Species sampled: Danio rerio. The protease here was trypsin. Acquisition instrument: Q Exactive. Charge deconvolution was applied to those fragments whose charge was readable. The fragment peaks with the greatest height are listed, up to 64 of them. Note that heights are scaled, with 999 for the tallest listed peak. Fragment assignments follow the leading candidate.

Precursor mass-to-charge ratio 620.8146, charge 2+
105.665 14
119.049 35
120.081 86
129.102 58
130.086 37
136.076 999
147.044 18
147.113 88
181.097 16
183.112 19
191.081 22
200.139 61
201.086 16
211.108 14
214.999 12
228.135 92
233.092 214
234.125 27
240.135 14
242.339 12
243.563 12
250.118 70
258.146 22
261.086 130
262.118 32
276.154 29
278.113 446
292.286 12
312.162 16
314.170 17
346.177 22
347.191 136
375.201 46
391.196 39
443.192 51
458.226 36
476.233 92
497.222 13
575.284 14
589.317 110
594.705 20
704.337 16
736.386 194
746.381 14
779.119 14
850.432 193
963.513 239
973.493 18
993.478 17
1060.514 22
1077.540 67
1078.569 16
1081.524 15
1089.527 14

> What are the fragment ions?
[(120.081, "imm. F"), (129.102, "y(1)-H2O"), (130.086, "y(1)-NH3"), (136.076, "imm. Y"), (147.113, "y(1)"), (200.139, "int(NL-CO)"), (201.086, "int(EA)"), (228.135, "int(NL)"), (250.118, "a(2)"), (258.146, "y(2)-H2O"), (261.086, "b(2)-NH3"), (262.118, "int(NF)"), (276.154, "y(2)"), (278.113, "b(2)"), (314.170, "int(LEA)"), (347.191, "y(3)"), (375.201, "int(LNF)"), (391.196, "b(3)"), (458.226, "y(4)-H2O"), (476.233, "y(4)"), (589.317, "y(5)"), (736.386, "y(6)"), (850.432, "y(7)"), (963.513, "y(8)"), (1060.514, "y(9)-NH3"), (1077.540, "y(9)")]

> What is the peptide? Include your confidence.
YNLNFLEAEK
Estimated confidence: 99%

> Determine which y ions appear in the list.
y1, y2, y3, y4, y5, y6, y7, y8 and y9.